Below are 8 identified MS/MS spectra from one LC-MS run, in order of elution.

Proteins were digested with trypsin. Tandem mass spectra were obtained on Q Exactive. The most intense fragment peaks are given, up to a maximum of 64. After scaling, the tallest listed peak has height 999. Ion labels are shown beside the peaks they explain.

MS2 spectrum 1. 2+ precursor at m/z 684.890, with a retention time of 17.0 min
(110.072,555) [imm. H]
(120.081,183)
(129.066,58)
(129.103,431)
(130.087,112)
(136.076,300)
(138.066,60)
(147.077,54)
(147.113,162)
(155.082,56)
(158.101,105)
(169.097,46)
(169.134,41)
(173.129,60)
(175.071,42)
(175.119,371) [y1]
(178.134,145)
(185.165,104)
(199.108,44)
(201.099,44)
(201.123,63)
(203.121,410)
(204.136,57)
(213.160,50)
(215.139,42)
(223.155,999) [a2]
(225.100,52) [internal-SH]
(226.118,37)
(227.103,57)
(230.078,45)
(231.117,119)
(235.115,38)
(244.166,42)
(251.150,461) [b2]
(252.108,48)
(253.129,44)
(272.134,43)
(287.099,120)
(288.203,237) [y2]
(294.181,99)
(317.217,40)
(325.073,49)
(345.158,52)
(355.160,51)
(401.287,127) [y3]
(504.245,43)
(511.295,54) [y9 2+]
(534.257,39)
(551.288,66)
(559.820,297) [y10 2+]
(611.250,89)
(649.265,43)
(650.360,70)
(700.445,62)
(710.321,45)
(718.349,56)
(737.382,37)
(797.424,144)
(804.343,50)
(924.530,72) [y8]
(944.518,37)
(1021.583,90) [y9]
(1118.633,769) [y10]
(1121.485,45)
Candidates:
1. HIPPSHALDLIR	strong
2. HIPPSHALDIIR	very weak
Leucine and isoleucine cannot be told apart here.

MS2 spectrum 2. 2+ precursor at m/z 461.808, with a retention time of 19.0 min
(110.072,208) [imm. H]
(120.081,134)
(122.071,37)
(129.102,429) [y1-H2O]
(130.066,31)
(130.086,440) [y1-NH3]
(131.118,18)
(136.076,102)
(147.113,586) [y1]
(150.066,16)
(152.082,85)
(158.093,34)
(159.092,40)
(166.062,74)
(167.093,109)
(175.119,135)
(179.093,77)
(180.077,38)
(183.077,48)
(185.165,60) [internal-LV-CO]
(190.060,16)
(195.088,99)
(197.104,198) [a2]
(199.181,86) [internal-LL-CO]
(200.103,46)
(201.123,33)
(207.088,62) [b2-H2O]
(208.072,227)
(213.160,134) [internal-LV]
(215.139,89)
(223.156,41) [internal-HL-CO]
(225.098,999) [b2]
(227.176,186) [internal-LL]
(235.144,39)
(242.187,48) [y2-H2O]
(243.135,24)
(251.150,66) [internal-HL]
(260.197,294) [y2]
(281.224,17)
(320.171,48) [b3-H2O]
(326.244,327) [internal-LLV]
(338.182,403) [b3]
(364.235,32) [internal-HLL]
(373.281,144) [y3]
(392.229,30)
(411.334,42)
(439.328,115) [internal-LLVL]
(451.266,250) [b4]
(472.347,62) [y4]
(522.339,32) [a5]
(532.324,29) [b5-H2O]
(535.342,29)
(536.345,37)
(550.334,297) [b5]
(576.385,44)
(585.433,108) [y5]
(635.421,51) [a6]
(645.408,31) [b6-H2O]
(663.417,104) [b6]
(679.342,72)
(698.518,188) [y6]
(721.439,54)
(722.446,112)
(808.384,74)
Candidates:
1. SHLLVLLK	very strong

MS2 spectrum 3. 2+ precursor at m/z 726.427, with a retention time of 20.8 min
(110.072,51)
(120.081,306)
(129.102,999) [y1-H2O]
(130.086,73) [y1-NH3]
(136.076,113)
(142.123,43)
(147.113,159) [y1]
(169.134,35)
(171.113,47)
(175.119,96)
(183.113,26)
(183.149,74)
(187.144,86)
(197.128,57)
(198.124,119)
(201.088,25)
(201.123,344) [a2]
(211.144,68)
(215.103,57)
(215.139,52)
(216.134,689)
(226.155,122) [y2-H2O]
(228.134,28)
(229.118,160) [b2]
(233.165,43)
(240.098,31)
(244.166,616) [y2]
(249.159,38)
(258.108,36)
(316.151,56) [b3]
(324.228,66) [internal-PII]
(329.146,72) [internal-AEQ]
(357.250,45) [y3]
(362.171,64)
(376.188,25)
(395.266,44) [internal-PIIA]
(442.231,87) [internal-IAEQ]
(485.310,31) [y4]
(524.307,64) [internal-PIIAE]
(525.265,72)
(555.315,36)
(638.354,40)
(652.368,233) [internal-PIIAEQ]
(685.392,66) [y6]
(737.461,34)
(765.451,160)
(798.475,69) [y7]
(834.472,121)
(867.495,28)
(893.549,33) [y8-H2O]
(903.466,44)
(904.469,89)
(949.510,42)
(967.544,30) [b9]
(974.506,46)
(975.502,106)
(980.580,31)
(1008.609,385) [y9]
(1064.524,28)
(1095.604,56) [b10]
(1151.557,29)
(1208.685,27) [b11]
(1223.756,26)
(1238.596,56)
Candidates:
1. DISKPIIAEQIPK	very strong

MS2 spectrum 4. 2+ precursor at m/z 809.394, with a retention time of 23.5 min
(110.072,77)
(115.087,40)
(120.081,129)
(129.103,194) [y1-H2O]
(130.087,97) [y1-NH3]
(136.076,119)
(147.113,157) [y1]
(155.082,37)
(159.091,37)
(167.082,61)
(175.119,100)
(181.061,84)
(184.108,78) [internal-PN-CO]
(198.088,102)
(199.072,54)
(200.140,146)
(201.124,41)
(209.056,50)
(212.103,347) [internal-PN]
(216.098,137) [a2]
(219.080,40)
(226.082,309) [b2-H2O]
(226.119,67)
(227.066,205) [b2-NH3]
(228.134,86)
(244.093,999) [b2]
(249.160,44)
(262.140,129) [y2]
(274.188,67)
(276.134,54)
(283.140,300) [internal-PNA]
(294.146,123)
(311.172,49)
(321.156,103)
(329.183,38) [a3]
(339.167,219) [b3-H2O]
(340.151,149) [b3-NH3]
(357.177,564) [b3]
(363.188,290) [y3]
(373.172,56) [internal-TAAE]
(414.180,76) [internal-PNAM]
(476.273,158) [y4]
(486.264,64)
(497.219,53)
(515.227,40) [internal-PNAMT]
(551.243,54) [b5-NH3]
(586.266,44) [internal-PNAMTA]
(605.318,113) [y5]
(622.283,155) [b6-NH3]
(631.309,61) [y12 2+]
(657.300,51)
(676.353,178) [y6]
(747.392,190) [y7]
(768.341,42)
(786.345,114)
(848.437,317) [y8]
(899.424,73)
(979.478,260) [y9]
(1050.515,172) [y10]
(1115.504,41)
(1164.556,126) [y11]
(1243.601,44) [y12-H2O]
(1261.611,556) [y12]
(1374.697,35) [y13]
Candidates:
1. QDLPNAMTAAEITDK	very strong

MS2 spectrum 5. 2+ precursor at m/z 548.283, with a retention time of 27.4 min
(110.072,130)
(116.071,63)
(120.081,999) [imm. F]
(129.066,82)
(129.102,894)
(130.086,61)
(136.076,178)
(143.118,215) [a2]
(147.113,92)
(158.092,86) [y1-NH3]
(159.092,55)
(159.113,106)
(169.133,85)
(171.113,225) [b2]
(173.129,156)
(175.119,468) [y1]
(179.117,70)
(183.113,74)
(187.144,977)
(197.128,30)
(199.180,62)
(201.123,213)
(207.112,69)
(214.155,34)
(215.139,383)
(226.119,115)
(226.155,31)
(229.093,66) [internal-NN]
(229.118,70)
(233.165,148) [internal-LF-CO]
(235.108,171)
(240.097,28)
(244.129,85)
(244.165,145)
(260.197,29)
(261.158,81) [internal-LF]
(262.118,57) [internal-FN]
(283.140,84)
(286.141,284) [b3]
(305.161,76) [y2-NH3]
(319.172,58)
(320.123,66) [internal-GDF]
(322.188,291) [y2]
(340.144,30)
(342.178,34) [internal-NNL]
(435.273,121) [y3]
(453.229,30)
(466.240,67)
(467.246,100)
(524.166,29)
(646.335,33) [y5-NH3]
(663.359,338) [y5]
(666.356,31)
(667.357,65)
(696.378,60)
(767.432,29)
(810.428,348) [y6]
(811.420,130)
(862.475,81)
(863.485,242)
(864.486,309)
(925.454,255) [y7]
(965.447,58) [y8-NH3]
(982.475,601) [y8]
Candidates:
1. LGDFNNLFR	very strong

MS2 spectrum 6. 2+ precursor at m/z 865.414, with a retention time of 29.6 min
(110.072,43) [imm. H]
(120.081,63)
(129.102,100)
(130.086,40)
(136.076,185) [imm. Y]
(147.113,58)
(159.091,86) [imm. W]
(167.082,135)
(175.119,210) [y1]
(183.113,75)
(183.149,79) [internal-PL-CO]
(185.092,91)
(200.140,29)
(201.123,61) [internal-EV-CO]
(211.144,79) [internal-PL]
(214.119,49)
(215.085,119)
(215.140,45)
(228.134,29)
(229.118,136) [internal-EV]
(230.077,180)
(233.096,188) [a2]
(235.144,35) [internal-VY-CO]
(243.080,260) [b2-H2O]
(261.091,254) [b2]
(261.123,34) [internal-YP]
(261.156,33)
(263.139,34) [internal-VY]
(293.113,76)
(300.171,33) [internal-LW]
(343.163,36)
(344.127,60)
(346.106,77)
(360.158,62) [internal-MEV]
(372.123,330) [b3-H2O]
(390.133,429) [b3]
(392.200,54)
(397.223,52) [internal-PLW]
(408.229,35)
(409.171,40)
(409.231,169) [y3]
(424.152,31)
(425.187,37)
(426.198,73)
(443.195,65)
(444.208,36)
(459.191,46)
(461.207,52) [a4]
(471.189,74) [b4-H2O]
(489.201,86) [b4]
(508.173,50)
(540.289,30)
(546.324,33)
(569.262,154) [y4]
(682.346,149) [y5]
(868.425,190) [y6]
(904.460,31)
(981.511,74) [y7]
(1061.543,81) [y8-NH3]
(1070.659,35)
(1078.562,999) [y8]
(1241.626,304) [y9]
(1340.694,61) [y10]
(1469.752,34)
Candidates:
1. EMEVYPLWLC[Carbamidomethyl]PHR	very strong

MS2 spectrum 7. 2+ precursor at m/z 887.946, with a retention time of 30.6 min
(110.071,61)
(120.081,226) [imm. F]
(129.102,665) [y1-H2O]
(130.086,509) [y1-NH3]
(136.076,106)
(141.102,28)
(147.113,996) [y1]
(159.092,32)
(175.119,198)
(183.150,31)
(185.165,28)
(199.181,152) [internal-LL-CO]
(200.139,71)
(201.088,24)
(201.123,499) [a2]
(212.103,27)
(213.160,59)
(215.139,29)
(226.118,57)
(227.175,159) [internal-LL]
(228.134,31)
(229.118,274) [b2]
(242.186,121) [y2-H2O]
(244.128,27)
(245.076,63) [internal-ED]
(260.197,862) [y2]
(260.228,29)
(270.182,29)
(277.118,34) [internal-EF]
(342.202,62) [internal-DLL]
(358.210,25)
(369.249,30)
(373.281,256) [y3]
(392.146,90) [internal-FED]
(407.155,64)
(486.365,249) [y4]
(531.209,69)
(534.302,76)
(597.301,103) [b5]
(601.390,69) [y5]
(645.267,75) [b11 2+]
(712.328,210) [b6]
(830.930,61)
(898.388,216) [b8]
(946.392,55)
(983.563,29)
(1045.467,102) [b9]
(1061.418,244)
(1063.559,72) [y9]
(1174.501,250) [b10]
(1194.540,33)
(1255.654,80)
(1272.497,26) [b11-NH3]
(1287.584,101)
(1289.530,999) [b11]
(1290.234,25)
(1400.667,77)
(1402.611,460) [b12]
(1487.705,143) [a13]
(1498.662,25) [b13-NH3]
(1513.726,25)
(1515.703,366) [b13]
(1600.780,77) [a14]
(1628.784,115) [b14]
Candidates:
1. DIPRDDGEFEDLLIK	very strong

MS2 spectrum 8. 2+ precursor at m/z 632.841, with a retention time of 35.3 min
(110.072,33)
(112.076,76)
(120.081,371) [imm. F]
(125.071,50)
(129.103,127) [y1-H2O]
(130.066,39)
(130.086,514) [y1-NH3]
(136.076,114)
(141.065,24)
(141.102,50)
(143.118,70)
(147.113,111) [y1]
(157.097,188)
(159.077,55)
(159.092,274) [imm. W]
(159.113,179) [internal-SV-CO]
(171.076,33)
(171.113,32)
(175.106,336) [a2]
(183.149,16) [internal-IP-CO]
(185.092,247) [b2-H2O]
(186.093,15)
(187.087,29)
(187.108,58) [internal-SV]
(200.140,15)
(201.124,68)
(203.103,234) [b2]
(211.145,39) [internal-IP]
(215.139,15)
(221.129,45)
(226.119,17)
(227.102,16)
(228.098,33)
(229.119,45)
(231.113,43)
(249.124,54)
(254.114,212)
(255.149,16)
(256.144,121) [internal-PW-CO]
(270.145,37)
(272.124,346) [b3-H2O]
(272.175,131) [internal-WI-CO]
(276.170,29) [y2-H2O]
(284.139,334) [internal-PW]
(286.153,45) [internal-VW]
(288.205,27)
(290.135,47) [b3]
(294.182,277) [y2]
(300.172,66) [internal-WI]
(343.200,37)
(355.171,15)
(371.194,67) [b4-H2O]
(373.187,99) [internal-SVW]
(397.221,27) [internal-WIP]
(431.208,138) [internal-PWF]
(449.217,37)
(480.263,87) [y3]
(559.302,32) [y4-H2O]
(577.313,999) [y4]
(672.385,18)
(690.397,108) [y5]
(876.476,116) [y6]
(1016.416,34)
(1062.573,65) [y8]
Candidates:
1. TTSVWIPWFK	very strong